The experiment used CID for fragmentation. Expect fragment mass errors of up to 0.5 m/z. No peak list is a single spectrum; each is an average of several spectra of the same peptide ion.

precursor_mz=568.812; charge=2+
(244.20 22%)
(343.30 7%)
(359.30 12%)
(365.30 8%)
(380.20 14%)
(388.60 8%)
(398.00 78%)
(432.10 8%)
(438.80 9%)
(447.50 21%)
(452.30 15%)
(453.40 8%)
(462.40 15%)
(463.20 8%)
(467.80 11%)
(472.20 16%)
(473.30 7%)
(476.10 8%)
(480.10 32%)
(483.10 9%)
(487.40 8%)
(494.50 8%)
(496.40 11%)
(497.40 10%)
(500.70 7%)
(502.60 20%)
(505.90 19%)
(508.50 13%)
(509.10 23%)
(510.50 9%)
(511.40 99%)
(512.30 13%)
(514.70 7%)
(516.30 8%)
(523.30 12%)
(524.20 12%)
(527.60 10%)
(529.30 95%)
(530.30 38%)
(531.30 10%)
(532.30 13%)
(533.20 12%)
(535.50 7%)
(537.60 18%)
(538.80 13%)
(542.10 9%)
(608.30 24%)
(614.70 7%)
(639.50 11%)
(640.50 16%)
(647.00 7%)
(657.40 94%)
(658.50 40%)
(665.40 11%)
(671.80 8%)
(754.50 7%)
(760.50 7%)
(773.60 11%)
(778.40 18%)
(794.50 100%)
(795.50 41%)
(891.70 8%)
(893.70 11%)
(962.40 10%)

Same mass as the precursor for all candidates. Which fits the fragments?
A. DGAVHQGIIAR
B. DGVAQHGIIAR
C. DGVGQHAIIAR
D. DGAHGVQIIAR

Answer: A
Number of matched b and y ions: 18 for A, 13 for B, 8 for C and 12 for D.

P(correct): 99%
Labelled peaks: 244.20 b3, 343.30 b4, 359.30 y3, 398.00 y7++, 447.50 y8++, 472.20 y4, 480.10 b5, 511.40 y10++, 529.30 y5, 530.30 y5 iso1, 608.30 b6, 657.40 y6, 658.50 y6 iso1, 665.40 b7, 760.50 b8-H2O, 778.40 b8, 794.50 y7, 795.50 y7 iso1, 962.40 b10